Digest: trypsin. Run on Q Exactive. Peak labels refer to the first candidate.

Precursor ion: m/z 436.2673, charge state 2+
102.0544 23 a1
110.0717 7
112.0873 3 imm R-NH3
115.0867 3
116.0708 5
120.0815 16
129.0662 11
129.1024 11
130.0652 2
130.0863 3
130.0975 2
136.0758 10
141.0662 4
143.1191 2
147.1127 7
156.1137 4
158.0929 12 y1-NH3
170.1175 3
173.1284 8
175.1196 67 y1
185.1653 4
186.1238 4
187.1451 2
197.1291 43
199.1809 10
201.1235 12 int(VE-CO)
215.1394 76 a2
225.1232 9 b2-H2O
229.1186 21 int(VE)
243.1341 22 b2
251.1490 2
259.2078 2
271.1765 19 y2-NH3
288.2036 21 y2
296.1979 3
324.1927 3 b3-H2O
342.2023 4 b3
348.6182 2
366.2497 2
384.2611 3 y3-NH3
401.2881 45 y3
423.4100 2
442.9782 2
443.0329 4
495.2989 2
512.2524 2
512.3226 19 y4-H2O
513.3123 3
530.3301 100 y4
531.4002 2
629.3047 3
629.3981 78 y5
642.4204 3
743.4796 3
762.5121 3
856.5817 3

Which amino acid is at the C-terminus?
Residue: arginine (R).

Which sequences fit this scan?
ELVELLR
ID confidence: confident